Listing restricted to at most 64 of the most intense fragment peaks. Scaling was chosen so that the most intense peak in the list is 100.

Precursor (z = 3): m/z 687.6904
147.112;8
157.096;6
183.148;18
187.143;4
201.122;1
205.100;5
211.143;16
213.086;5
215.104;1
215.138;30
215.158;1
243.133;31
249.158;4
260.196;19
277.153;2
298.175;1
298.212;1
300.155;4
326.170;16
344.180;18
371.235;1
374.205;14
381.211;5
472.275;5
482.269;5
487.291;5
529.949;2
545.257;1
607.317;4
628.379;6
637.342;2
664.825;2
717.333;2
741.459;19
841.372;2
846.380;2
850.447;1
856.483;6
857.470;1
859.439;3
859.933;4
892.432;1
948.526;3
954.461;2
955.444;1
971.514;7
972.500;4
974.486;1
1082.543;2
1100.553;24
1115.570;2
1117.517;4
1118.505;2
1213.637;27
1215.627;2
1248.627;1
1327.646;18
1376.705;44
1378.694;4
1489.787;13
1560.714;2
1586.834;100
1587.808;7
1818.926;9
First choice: LETMPLYLEDDIRPDIK
ID confidence: 99%
Also possible: none found
Molecular formula: C92H149N21O30S; Calculated mass: 2060.0500 Da; Error: -0.3 ppm; Share of listed intensity explained: 83%; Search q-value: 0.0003; From protein: Stearoyl-CoA desaturase (SCD, O00767); Taxon: Homo sapiens; Observed mass: 2060.049 Da; Stretches of unproven order: P14-D15
Labelled peaks:
147.112;8 "y1"
157.096;6 "?"
183.148;18 "int PL-CO"
187.143;4 "?"
201.122;1 "?"
205.100;5 "?"
211.143;16 "int PL"
213.086;5 "int PD"
215.104;1 "?"
215.138;30 "a2"
215.158;1 "?"
243.133;31 "b2"
249.158;4 "int LY-CO"
260.196;19 "y2"
277.153;2 "int LY"
298.175;1 "?"
298.212;1 "?"
300.155;4 "?"
326.170;16 "b3-H2O"
344.180;18 "b3"
371.235;1 "y6²⁺"
374.205;14 "int PLY"
381.211;5 "?"
472.275;5 "y4"
482.269;5 "int DIRP"
487.291;5 "int PLYL"
529.949;2 "?"
545.257;1 "?"
607.317;4 "y10²⁺"
628.379;6 "y5"
637.342;2 "?"
664.825;2 "?"
717.333;2 "?"
741.459;19 "y6"
841.372;2 "?"
846.380;2 "?"
850.447;1 "?"
856.483;6 "y7"
857.470;1 "?"
859.439;3 "y14²⁺"
859.933;4 "y14²⁺ 13C"
892.432;1 "b15-H2O²⁺"
948.526;3 "?"
954.461;2 "?"
955.444;1 "?"
971.514;7 "y8"
972.500;4 "?"
974.486;1 "y16²⁺"
1082.543;2 "y9-H2O"
1100.553;24 "y9"
1115.570;2 "?"
1117.517;4 "?"
1118.505;2 "?"
1213.637;27 "y10"
1215.627;2 "?"
1248.627;1 "?"
1327.646;18 "?"
1376.705;44 "y11"
1378.694;4 "?"
1489.787;13 "y12"
1560.714;2 "?"
1586.834;100 "y13"
1587.808;7 "?"
1818.926;9 "y15"

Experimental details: The sample analysed here came from Homo sapiens. Sample conditions: strain: LS174T; material: colon epithelial cell line. Digestion enzyme: trypsin. Which instrument? Q Exactive. Fragments with a clear isotope pattern were recalculated as singly charged ions.